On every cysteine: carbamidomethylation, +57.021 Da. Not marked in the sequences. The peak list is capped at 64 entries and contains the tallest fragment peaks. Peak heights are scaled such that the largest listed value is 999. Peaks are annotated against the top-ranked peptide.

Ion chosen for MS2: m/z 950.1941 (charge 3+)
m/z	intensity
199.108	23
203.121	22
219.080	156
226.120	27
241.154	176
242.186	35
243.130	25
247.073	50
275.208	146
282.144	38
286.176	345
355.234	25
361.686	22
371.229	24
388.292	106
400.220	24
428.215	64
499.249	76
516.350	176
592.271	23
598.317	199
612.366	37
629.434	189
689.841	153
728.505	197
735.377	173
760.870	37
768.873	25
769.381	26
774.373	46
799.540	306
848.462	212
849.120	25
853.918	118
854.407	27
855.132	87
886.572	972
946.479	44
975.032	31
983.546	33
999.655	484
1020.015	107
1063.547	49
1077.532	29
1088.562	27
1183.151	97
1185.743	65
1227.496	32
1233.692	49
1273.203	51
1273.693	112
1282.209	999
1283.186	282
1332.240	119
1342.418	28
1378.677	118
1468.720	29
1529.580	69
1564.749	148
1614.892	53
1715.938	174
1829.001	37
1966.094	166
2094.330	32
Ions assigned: 275.21: y_2 +KK; 388.29: y_3 +I; 516.35: y_4 +Q; 629.43: y_5 +I; 728.51: y_6 +V; 799.54: y_7 +A; 886.57: y_8 +S; 999.66: y_9 +L; 1185.74: y_10 +W; 1614.89: y_15; 1715.94: y_16 +T; 1966.09: y_18 +HL; 983.55: y_18++; 1183.15: y_22++; 1282.21: y_24++ +PT; 855.13: y_24+++; 286.18: b_3 +SVV; 975.03: y_18-NH3++; 1273.20: y_24-H2O++; 1273.69: y_24-NH3++; 199.11: internal-PT; 242.19: internal-IK; 355.23: internal-IQI; 371.23: internal-LSAV; 400.22: internal-TQAV; 428.22: internal-PTTQ; 499.25: internal-PTTQA; 598.32: internal-PTTQAV
Possible identities: {"SVVPTTQAVHLTNGGSNWLSAVIQIKK": 0.99}
Chemical formula: C127H210N36O38; Error: -0.1 ppm; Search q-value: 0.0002; Protein match: Anhydromevalonate phosphate decarboxylase (NVIE_013060, A0A060HPR1); Position in protein: 326-352; Neutral mass: 2847.560 Da

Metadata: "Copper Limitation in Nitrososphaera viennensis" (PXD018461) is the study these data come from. The sample was obtained from Nitrososphaera viennensis EN76. Sample details: strain: EN76; material: cells; treatment: copper limitation (TETA chelator); time: 13 days; extract: TRIzol protein extract. Protease: trypsin. What were the spectra measured on? Q Exactive Plus. Multiply charged fragments may be listed at their singly charged m/z, since the data were charge-deconvoluted.